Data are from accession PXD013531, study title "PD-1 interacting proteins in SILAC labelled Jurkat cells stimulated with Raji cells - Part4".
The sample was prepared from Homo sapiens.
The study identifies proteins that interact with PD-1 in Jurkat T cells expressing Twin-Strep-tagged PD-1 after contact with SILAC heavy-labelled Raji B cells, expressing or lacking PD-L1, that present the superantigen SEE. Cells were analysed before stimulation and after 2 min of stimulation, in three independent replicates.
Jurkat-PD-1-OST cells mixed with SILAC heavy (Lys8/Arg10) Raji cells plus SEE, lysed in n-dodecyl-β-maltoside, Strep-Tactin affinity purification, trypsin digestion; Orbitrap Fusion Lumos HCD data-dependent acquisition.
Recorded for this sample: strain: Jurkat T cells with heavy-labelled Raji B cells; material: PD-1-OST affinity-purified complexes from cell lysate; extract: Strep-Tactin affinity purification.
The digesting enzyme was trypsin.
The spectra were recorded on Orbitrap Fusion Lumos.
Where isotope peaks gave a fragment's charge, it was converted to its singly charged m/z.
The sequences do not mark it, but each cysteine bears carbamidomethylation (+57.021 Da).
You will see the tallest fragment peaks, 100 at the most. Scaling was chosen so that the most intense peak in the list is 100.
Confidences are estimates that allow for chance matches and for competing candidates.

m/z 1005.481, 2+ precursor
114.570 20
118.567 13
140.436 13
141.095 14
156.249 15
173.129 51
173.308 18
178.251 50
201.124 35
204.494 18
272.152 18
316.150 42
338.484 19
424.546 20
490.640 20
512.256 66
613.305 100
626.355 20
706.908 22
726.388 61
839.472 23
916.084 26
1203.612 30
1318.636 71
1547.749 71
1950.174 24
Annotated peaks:
m/z 512.256: y_5
m/z 613.305: y_6 +T
m/z 726.388: y_7 +L
m/z 839.472: y_8 +L
m/z 1203.612: y_11 +SNY
m/z 1318.636: y_12 +D
m/z 1547.749: y_14 +TQ
m/z 201.124: b_2 +TV
m/z 316.150: b_3 +D
m/z 173.129: a_2
First choice: TVDFTQDSNYLLTGGQDK[Label:13C(6)15N(2)]
P(correct): 99%
Molecular formula: C80[13C]6H132N20[15N]2O33
Calculated mass: 2008.9469 Da
Matched intensity: 63%
From protein: Serine-threonine kinase receptor-associated protein (STRAP, Q9Y3F4)
Protein positions: 105-122
Protein's organism: Homo sapiens
Measured neutral mass: 2008.947 Da